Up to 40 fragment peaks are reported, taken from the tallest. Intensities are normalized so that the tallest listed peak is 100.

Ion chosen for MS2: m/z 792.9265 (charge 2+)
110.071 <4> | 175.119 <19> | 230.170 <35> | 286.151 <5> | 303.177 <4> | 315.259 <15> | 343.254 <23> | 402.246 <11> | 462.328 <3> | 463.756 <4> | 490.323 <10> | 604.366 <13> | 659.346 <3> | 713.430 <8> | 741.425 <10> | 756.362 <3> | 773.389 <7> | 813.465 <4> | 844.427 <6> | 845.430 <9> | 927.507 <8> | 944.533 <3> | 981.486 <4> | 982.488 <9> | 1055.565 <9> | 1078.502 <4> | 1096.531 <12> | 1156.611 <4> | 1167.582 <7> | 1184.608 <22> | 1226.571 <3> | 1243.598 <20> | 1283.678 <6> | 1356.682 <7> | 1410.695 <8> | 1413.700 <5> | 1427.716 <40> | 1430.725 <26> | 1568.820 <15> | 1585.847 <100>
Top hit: [TMT6plex]-LFNHANQEVQR - very high
Modified residues: a TMT 6/10/11-plex tag on the N-terminus
Molecular formula: C66[13C]4H110N21[15N]O20
Mass error: +0.8 ppm
Cleavages seen: 9 of 10
Protein: Plakophilin-3 (PKP3, Q9Y446)
Protein's organism: Homo sapiens
Peak labels:
110.071 <4> [imm. H] | 175.119 <19> [y1] | 230.170 <35> [whole tag] | 286.151 <5> [y2-NH3] | 303.177 <4> [y2] | 315.259 <15> [a1] | 343.254 <23> [b1] | 402.246 <11> [y3] | 462.328 <3> [a2] | 463.756 <4> [b6(2+)] | 490.323 <10> [b2] | 604.366 <13> [b3] | 659.346 <3> [y5] | 713.430 <8> [a4] | 741.425 <10> [b4] | 756.362 <3> [y6-NH3] | 773.389 <7> [y6] | 813.465 <4> [n/a] | 844.427 <6> [y7] | 845.430 <9> [n/a] | 927.507 <8> [n/a] | 944.533 <3> [n/a] | 981.486 <4> [y8] | 982.488 <9> [n/a] | 1055.565 <9> [n/a] | 1078.502 <4> [y9-NH3] | 1096.531 <12> [n/a] | 1156.611 <4> [n/a] | 1167.582 <7> [n/a] | 1184.608 <22> [n/a] | 1226.571 <3> [n/a] | 1243.598 <20> [n/a] | 1283.678 <6> [n/a] | 1356.682 <7> [n/a] | 1410.695 <8> [n/a] | 1413.700 <5> [n/a] | 1427.716 <40> [n/a] | 1430.725 <26> [n/a] | 1568.820 <15> [n/a] | 1585.847 <100> [n/a]

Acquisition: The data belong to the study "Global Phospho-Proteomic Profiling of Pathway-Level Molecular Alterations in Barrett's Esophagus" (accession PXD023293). The sample analysed here came from Homo sapiens. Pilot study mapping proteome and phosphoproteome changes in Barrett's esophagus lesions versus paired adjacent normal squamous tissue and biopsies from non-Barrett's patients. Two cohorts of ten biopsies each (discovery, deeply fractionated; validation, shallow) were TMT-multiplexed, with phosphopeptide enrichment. Experimental condition: material: esophageal biopsy; multiplexed: Barrett's esophagus, paired adjacent normal and non-Barrett's control biopsies. Digested with trypsin. The spectra were recorded on Q Exactive HF-X. Charge deconvolution was applied to those fragments whose charge was readable.